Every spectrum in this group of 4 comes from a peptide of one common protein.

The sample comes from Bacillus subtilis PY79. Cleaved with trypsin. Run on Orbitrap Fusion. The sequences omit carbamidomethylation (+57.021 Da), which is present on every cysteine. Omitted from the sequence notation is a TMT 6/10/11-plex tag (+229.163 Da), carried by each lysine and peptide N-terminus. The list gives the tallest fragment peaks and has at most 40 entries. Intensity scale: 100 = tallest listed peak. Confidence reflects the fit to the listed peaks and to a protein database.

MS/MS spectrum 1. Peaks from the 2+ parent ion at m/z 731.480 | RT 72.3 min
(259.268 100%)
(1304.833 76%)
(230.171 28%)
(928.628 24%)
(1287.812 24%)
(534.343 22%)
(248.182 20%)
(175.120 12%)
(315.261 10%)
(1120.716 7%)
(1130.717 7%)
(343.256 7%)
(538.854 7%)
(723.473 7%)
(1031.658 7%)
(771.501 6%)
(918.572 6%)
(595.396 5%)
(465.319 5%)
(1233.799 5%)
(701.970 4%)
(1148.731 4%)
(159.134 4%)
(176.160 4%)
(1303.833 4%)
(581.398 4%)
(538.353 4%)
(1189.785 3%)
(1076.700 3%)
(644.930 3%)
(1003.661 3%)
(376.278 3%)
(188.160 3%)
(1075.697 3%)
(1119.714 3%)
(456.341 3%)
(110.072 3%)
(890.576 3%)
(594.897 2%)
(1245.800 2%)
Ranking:
1. ILKDFIVR, 99%
Ions assigned:
175.120,y1
230.171,intact tag
315.261,a1
343.256,b1
456.341,b2
534.343,y4
538.353,b5++
594.897,b6++
928.628,b4
1075.697,b5
1076.700,b5 M+1
1119.714,y7

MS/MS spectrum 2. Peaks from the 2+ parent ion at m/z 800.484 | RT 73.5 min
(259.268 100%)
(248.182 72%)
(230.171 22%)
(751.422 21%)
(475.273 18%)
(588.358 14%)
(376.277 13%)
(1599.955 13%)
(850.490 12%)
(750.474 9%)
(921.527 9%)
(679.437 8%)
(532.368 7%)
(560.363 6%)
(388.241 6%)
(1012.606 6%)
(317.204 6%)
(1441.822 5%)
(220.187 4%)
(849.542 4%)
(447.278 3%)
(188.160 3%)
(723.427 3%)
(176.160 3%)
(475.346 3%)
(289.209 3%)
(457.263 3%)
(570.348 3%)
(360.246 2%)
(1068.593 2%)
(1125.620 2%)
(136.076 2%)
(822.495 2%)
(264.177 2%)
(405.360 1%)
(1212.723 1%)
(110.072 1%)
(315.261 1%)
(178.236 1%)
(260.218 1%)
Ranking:
1. SASIYVAFGVK, 90%
Ions assigned:
136.076,Imm-Y
230.171,intact tag
289.209,a1
317.204,b1
360.246,a2
376.277,y1
388.241,b2
447.278,a3
457.263,b3-H2O
475.273,b3
475.346,y2
532.368,y3
560.363,a4
570.348,b4-H2O
588.358,b4
679.437,y4
723.427,a5
750.474,y5
751.422,b5
822.495,a6
849.542,y6
850.490,b6
921.527,b7
1012.606,y7
1068.593,b8
1125.620,b9
1212.723,y9
1599.955,precursor

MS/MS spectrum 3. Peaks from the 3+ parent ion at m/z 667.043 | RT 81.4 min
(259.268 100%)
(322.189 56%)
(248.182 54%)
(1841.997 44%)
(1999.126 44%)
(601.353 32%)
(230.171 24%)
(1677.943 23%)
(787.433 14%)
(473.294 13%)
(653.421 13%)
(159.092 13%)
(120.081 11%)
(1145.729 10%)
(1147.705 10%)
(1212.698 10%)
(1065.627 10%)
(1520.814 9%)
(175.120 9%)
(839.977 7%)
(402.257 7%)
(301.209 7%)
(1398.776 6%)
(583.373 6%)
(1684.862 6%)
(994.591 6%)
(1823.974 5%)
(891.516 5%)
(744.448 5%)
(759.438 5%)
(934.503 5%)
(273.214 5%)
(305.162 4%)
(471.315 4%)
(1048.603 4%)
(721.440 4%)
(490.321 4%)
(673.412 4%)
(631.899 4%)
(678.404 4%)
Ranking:
1. ATAQWFASIKDFR, 99%
Ions assigned:
120.081,Imm-F
159.092,Imm-W
175.120,y1
230.171,intact tag
273.214,a1
301.209,b1
305.162,y2-NH3
322.189,y2
402.257,b2
473.294,b3
601.353,b4
673.412,internal SIKD
759.438,a5
787.433,b5
934.503,b6
994.591,y6
1048.603,y7-NH3
1065.627,y7
1212.698,y8
1398.776,y9
1677.943,b11
1999.126,precursor

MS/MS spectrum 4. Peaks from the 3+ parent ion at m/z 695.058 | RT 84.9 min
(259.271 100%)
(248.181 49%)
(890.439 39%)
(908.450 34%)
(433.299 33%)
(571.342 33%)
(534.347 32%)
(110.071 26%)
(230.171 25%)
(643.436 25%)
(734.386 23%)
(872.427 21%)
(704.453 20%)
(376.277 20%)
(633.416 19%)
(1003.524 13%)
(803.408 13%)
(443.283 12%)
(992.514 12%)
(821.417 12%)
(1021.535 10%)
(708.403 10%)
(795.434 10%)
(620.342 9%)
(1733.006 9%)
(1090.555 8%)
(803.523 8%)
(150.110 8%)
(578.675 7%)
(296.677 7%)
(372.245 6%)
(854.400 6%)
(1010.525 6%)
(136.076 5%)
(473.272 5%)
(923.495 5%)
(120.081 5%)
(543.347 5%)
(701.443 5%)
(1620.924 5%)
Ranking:
1. GWFNSSLSTAVAVTGK, 99%
Ions assigned:
120.081,Imm-F
230.171,intact tag
376.277,y1
433.299,y2
473.272,b2
534.347,y3
620.342,b3
633.416,y4
704.453,y5
734.386,b4
803.408,b5-H2O
803.523,y6
821.417,b5
890.439,b6-H2O
908.450,b6
1003.524,b7-H2O
1021.535,b7
1090.555,b8-H2O

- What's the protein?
  Isoleucine--tRNA ligase (ileS, Q45477).

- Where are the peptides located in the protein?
  ILKDFIVR (72-79), SASIYVAFGVK (206-216), ATAQWFASIKDFR (407-419), GWFNSSLSTAVAVTGK (560-575).

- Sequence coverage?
  5% of the sequence (48 out of 921 residues).